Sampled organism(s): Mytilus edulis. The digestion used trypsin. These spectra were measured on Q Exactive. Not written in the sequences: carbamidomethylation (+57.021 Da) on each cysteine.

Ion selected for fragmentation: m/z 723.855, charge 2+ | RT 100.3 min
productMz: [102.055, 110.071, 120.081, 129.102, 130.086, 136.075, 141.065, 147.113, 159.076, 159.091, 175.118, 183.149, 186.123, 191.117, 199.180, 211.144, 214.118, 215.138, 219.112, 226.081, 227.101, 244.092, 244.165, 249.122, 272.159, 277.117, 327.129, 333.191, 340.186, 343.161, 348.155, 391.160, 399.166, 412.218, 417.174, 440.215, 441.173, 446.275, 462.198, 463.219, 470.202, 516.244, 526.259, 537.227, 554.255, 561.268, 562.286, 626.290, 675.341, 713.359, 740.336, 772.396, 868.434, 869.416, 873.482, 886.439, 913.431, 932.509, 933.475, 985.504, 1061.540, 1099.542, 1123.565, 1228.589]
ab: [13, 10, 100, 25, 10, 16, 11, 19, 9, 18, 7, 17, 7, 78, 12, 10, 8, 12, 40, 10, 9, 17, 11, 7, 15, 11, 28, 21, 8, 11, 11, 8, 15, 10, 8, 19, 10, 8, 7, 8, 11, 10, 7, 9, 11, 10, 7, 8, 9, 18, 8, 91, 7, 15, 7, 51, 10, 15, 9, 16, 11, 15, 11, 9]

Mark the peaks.
120.081: immonium F, 772.396: y6, 191.117: a2, 886.439: y7, 219.112: b2, 327.129: int. PND, 129.102: y1-18, 333.191: y2, 147.113: y1, 440.215: int. PNDL, 159.091: immonium W, 244.092: int. EN, 985.504: y8, 869.416: y7-17, 1099.542: y9, 102.055: immonium E, 348.155: b3, 277.117: int. FE, 343.161: int. ENV, 441.173: int. NPND, 226.081: int. EN-18, 561.268: b5, 130.086: y1-17, 1228.589: y10, 675.341: y5, 391.160: int. FEN, 626.290: int. PNDLW, 214.118: int. NV, 446.275: y3, 186.123: int. NV-28, 249.122: int. FE-28, 462.198: b4, 868.434: y7-18

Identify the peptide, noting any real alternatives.
AFENVNPNDLWK (0.99)